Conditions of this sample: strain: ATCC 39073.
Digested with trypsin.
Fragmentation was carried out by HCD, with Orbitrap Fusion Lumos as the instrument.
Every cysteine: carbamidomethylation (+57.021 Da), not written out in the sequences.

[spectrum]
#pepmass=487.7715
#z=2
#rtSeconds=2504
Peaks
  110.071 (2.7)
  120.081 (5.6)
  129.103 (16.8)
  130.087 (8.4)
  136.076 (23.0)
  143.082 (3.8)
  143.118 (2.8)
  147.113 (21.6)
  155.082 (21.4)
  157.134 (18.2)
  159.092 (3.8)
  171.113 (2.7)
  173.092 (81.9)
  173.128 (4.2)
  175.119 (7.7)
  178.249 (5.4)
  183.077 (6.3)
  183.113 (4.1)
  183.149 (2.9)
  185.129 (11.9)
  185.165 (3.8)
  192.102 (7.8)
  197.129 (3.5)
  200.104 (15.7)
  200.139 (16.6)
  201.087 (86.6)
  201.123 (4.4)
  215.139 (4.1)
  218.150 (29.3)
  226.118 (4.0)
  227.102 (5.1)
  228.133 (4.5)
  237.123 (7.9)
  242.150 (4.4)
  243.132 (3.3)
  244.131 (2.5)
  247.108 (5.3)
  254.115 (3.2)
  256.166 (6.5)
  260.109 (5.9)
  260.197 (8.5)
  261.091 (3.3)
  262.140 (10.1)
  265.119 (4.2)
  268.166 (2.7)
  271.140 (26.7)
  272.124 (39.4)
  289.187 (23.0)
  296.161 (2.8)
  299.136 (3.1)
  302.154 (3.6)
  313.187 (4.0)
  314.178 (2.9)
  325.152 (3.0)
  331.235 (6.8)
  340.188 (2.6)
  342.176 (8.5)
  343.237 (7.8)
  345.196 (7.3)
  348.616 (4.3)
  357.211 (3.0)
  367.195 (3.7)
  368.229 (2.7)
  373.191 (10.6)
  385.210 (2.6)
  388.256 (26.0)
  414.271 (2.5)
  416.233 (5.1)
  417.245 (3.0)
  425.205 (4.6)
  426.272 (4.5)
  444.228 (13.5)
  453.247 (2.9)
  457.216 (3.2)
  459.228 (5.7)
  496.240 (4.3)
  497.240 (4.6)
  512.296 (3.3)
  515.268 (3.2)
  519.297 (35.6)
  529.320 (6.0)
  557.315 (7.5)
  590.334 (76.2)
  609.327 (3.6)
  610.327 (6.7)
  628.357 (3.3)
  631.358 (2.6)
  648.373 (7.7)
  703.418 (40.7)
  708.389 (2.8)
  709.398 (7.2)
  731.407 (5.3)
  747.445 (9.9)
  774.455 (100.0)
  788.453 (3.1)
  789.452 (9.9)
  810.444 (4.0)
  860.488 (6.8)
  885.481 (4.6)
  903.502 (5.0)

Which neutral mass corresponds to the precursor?
The neutral mass is 973.528 Da, from (m/z − 1.00728) × 2.

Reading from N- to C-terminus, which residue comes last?
Lysine, written K.

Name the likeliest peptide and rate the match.
AEALAMGLAK
Probability correct: 99%
Alternative assignments: nothing close

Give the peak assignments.
129.10 = y1-H2O, 130.09 = y1-NH3, 143.12 = internal GL-CO, 147.11 = y1, 157.13 = internal AL-CO, 171.11 = internal GL, 173.09 = a2, 183.08 = b2-H2O, 185.13 = internal AL, 200.14 = y2-H2O, 201.09 = b2, 201.12 = y2-NH3, 218.15 = y2, 242.15 = internal GLA, 244.13 = a3, 254.12 = b3-H2O, 256.17 = internal ALA, 260.11 = internal AMG, 272.12 = b3, 302.15 = internal MGL, 331.24 = y3, 357.21 = a4, 367.20 = b4-H2O, 373.19 = internal LAMG, 385.21 = b4, 388.26 = y4, 519.30 = y5, 590.33 = y6, 703.42 = y7, 774.46 = y8, 885.48 = y9-H2O, 903.50 = y9
Probably mixed in: YTVLAYDK (2+), giving 262.14 = y2, 265.12 = b2, 425.21 = y3, 496.24 = y4, 609.33 = y5, 708.39 = y6